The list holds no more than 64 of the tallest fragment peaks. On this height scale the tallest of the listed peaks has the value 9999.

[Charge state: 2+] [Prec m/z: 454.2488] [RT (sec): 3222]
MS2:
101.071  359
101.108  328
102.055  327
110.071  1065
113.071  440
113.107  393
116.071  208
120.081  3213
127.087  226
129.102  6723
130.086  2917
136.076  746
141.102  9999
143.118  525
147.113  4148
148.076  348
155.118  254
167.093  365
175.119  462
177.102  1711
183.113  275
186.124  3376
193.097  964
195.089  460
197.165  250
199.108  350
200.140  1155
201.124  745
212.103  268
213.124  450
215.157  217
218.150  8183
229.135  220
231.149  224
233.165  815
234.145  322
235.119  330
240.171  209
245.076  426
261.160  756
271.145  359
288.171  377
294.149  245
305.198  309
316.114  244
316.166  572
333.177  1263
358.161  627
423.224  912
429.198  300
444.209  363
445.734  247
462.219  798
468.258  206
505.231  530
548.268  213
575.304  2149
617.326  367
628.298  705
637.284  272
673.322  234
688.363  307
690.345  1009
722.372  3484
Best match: [Carbamidomethyl]-KFLEDAK
Confidence in the match: probable
Modified residues: carbamidomethylation on the N-terminus
Elemental formula: C41H66N10O13
Intensity explained: 64%
Cleavages seen: 6 of 6
Species: Homo sapiens
Precursor neutral mass: 906.483 Da
Order not fixed by the main ion series: none
Annotated peaks: 218.150: y2, 129.102: y1-H2O, 147.113: y1, 722.372: y6, 186.124: b1, 120.081: F immonium, 130.086: y1-NH3, 575.304: y5, 333.177: y3, 200.140: y2-H2O, 690.345: b5, 233.165: int FL-CO, 462.219: y4, 261.160: int FL, 201.124: y2-NH3, 358.161: int LED, 316.166: b2-NH3, 505.231: int FLED, 245.076: int ED, 444.209: y4-H2O, 101.108: K immonium, 102.055: E immonium, 305.198: a2, 429.198: int LEDA, 445.734: p-NH3^2, 316.114: int EDA, 673.322: b5-NH3

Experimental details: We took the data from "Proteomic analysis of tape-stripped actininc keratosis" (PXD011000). Source species: Homo sapiens. Experimental condition: material: skin stratum corneum (tape strip); clinical group: normal skin. Enzymatic digestion was performed using trypsin. MS2 spectra: HCD, acquired on Q Exactive.